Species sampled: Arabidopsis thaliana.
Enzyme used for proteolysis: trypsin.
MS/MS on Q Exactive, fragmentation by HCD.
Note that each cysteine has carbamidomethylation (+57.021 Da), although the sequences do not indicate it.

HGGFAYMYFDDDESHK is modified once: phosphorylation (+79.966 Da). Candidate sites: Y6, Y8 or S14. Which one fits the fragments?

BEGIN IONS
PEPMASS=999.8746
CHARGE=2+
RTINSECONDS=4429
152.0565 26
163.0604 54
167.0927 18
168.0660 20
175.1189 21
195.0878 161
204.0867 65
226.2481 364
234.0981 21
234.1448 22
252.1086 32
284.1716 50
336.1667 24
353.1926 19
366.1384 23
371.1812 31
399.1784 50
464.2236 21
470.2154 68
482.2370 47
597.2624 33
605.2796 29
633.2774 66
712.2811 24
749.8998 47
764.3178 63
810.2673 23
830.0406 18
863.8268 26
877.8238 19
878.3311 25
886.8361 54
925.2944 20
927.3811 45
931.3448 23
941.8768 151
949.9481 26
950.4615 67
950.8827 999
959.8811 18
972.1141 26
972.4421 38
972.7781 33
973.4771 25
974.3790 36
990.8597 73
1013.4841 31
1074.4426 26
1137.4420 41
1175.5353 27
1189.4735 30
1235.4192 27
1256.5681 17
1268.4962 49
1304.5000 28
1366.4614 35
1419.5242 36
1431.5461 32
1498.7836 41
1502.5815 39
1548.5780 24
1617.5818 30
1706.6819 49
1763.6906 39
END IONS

The site is S14: HGGFAYMYFDDDES[Phospho]HK. The modification must be on S14, not on Y8, to fit b8 at 927.3811, b10 at 1189.4735 and b12 at 1419.5242. There is a fit between b6 at 633.2774, b7 at 764.3178 and b8 at 927.3811 and S14, and none between b6 at 633.2774, b7 at 764.3178 and b8 at 927.3811 and Y6.

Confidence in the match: 99%
Peak annotations:
167.09 → a2
195.09 → b2
234.10 → b3-H2O
252.11 → b3
284.17 → y2
353.19 → y3-H3PO4
371.18 → a4
399.18 → b4
470.22 → b5
482.24 → y4-H3PO4
597.26 → y5-H3PO4
605.28 → a6
633.28 → b6
712.28 → y6-H3PO4
764.32 → b7
810.27 → y6
877.82 → b15-H3PO4++
878.33 → b15-H3PO4++ M+1
925.29 → y7
927.38 → b8
931.34 → y15++
950.88 → parent-H3PO4++
974.38 → y8-H3PO4
990.86 → parent-H2O++
1074.44 → b9
1137.44 → y9-H3PO4
1189.47 → b10
1235.42 → y9
1268.50 → y10-H3PO4
1304.50 → b11
1366.46 → y10
1419.52 → b12
1431.55 → y11-H3PO4
1502.58 → y12-H3PO4
1548.58 → b13
1617.58 → b14-H3PO4
1706.68 → y14-H3PO4
1763.69 → y15-H3PO4